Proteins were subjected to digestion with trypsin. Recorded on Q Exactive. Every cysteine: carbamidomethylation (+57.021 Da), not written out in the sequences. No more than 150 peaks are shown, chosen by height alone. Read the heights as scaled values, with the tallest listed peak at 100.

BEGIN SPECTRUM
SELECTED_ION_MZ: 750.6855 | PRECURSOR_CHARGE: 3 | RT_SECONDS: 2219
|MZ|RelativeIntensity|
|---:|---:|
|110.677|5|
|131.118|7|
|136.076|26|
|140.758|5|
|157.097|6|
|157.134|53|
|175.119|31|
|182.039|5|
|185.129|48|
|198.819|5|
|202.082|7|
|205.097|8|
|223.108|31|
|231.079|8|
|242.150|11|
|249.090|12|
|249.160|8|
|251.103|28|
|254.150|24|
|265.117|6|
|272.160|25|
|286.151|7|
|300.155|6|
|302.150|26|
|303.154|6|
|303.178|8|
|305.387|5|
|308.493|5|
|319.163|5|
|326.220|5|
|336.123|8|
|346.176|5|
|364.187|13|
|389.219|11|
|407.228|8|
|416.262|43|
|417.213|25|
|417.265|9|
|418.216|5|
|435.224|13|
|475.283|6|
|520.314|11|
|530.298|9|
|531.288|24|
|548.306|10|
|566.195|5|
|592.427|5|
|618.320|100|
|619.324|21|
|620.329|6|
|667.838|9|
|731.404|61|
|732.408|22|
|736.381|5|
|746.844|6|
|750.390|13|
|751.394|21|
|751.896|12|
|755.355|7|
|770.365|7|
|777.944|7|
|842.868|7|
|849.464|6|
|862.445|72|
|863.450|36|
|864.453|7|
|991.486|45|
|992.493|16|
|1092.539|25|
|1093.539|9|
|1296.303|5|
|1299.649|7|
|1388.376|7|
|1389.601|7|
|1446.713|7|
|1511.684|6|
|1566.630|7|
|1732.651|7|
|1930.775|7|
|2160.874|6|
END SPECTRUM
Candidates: {"ALSYLQSTM(+15.99)M(+15.99)TEMLSDLQR": 0.99}
Modifications: oxidation on M9 and oxidation on M10
Chemical formula: C93H156N24O34S3
Precursor error: -1.4 ppm
Matched intensity: 75%
Observed mass: 2249.035 Da
Peak assignments: 175.119 [y1], 303.178 [y2], 416.262 [y3], 531.288 [y4], 618.320 [y5], 731.404 [y6], 862.445 [y7], 991.486 [y8], 1092.539 [y9], 185.129 [b2], 272.160 [b3], 435.224 [b4], 548.306 [b5], 286.151 [y2-NH3], 842.868 [y14-H2O^2+], 254.150 [b3-H2O], 417.213 [b4-H2O], 530.298 [b5-H2O], 157.134 [a2], 407.228 [a4], 520.314 [a5], 223.108 [SY-CO internal], 231.079 [TM(+15.99)-H2O internal], 242.150 [LQ internal], 249.090 [TM(+15.99) internal], 251.103 [SY internal], 336.123 [STM(+15.99) internal], 346.176 [LSY-H2O internal], 364.187 [LSY internal], 136.076 [immonium Y], 417.265 [y3 iso1], 418.216 [b4-H2O iso1], 619.324 [y5 iso1], 620.329 [y5 iso2], 732.408 [y6 iso1], 863.450 [y7 iso1], 864.453 [y7 iso2], 992.493 [y8 iso1], 1093.539 [y9 iso1]